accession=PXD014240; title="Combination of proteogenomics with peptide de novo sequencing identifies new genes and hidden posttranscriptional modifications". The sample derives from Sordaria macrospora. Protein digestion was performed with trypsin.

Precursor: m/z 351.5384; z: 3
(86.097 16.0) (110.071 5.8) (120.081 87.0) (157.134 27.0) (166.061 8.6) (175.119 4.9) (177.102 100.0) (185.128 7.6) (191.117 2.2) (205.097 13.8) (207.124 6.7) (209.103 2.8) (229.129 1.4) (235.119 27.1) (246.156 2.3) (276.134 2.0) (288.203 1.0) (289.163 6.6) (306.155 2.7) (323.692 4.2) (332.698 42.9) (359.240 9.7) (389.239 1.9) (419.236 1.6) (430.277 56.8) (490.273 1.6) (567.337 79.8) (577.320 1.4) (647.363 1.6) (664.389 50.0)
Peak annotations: immonium L/I 86.097; immonium H 110.071; immonium F 120.081; int(AL-CO) 157.134; y1 175.119; a2 177.102; int(AL) 185.128; b2 205.097; int(PH-CO) 207.124; int(HA) 209.103; y2-NH3 229.129; int(PH) 235.119; y2 246.156; b3 276.134; int(PHA) 306.155; y6++ 332.698; y3 359.240; y7++ 389.239; y4 430.277; y5 567.337; y6-NH3 647.363; y6 664.389
Candidates:
1. GFALPHAIAR	very high
Mods: none
Formula: C49H77N15O11
Calculated mass: 1051.5927 Da
Error: +0.6 ppm
Explained intensity: 95%
Bond coverage: 8 of 9
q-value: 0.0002